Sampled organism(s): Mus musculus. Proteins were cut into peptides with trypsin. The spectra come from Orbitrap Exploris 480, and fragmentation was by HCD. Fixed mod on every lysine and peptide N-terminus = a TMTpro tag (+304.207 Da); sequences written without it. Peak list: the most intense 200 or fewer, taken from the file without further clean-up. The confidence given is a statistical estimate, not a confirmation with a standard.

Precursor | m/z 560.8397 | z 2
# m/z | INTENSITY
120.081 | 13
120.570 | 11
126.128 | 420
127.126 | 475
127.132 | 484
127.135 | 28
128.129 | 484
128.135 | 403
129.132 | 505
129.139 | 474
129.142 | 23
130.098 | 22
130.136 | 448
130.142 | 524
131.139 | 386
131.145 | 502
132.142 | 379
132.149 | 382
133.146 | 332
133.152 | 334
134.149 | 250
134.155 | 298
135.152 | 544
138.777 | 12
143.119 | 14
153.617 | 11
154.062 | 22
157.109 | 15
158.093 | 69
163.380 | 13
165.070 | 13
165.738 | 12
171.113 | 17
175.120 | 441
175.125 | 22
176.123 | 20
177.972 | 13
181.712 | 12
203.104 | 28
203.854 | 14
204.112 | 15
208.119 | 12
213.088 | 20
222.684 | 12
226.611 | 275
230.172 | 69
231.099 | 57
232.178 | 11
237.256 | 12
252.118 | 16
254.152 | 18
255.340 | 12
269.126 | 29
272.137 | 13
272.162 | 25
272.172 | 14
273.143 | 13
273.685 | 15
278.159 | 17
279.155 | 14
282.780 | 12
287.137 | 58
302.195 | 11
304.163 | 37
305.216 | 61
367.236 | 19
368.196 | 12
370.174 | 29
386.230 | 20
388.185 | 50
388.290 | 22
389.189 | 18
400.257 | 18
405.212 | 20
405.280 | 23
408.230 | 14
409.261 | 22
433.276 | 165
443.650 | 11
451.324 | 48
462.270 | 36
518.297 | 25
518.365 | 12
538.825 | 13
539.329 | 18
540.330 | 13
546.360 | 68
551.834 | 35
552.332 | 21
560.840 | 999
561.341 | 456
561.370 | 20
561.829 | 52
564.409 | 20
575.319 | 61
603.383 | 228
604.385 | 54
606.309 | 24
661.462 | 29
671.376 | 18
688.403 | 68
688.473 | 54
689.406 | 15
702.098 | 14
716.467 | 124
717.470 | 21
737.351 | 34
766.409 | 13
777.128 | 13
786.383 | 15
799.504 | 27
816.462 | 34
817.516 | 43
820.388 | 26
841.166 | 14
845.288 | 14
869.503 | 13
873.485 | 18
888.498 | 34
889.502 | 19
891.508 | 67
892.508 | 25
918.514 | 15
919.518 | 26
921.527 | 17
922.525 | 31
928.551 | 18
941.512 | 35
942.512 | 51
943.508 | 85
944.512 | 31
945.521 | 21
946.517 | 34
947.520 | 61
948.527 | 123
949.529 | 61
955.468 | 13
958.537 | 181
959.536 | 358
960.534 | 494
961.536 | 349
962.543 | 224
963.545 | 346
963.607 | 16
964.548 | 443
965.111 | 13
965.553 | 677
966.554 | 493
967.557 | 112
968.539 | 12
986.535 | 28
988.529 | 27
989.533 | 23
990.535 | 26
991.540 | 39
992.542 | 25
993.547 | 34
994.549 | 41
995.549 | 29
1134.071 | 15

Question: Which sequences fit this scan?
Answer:
1. QLGLTER (near certain)

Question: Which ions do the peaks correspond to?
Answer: reporter ion = 126.128; reporter ion = 127.126; reporter ion = 127.132; reporter ion = 127.135; reporter ion = 128.129; reporter ion = 128.135; reporter ion = 129.132; reporter ion = 129.139; reporter ion = 129.142; reporter ion = 130.136; reporter ion = 130.142; reporter ion = 131.139; reporter ion = 131.145; reporter ion = 132.142; reporter ion = 132.149; reporter ion = 133.146; reporter ion = 133.152; reporter ion = 134.149; reporter ion = 134.155; reporter ion = 135.152; y_1-H2O = 157.109; y_1-NH3 = 158.093; y_1 = 175.120; y_1 isotope = 176.123; internal GLT-H2O = 254.152; internal GLT = 272.162; y_5-H2O^2 = 279.155; y_2-NH3 = 287.137; y_2 = 304.163; whole tag = 305.216; y_3-NH3 = 388.185; y_3-NH3 isotope = 389.189; y_3 = 405.212; a_1 = 405.280; b_1 = 433.276; y_4 = 518.297; a_2 = 518.365; b_2 = 546.360; prec-H2O^2 = 551.834; prec-H2O^2 isotope = 552.332; prec^2 = 560.840; prec^2 isotope = 561.341; y_5 = 575.319; b_3 = 603.383; b_3 isotope = 604.385; y_6-NH3 = 671.376; y_6 = 688.403; a_4 = 688.473; y_6 isotope = 689.406; b_4 = 716.467; b_4 isotope = 717.470; b_5-H2O = 799.504; b_5 = 817.516; b_6-H2O = 928.551